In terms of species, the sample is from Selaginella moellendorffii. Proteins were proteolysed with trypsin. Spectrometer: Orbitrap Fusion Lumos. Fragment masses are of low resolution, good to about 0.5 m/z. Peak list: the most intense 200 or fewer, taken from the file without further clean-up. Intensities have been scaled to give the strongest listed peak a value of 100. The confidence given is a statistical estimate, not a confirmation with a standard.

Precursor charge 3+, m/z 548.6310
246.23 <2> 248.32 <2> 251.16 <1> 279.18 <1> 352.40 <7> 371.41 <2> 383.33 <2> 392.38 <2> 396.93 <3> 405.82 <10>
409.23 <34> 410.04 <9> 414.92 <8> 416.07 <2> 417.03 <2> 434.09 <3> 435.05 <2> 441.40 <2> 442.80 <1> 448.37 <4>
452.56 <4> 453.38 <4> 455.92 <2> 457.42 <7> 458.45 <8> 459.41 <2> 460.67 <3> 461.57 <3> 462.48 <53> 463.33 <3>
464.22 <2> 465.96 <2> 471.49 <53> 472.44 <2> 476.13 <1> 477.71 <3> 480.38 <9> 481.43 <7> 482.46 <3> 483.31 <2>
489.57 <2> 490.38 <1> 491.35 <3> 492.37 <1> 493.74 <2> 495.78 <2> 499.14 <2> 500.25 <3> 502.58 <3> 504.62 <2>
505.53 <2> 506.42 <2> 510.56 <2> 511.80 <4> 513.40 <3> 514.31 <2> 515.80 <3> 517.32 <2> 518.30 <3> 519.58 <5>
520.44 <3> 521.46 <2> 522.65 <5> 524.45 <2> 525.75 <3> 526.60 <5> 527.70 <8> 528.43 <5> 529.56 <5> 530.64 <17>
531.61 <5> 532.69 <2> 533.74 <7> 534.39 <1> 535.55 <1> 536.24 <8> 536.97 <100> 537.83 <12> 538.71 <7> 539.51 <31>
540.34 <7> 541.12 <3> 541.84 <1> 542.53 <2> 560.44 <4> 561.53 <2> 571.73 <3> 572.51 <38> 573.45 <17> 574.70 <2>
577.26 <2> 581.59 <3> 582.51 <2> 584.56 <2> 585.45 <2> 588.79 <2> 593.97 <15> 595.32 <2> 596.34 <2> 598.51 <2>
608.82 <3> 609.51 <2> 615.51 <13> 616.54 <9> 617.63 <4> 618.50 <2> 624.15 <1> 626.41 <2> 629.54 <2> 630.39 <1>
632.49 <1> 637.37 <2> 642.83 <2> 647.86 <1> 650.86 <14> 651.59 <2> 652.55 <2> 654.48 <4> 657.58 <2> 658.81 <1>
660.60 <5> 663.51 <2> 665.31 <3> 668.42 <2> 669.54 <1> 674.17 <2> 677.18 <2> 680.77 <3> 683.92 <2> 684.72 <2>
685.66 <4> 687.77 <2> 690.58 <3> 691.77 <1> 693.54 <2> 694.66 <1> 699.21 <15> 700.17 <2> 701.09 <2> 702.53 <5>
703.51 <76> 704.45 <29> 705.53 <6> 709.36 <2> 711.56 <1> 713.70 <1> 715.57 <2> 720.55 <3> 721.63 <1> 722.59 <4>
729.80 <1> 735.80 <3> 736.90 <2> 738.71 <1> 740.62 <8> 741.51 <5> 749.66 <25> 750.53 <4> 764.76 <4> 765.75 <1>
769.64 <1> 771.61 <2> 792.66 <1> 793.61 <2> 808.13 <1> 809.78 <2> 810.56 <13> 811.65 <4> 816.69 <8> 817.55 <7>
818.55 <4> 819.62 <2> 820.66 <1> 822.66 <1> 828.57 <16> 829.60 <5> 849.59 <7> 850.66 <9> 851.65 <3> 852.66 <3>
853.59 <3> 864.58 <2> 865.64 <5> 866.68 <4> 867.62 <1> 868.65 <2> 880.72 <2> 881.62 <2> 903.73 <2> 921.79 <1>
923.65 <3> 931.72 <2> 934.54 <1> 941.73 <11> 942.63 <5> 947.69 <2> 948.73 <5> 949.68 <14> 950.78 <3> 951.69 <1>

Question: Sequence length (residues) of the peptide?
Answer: The peptide is 15 residues long.

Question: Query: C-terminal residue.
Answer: K, lysine.

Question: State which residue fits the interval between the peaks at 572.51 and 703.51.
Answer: Observed 131.00, residue mass 131.04, matched to methionine (M).

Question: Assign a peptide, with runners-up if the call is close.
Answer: RPITADSSLMNPITK (prob. 99%)

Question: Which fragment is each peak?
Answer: 405.82 (b8-H2O²⁺) | 409.23 (y7²⁺) | 458.45 (y4) | 459.41 (y4 isotope) | 462.48 (b9-H2O²⁺) | 471.49 (b9²⁺) | 536.97 (b10²⁺) | 539.51 (b5) | 540.34 (b5 isotope) | 572.51 (y5) | 573.45 (y5 isotope) | 593.97 (b11²⁺) | 654.48 (b6) | 699.21 (b13²⁺) | 703.51 (y6) | 704.45 (y6 isotope) | 740.62 (b14-H2O²⁺) | 749.66 (b14²⁺) | 810.56 (b8-H2O) | 811.65 (b8-H2O isotope) | 816.69 (y7) | 828.57 (b8) | 829.60 (b8 isotope) | 941.73 (b9) | 942.63 (b9 isotope)

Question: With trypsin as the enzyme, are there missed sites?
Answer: It has none.

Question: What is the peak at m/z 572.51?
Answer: The ion y5 accounts for m/z 572.51: the last 5 residues (NPITK), charge 1+.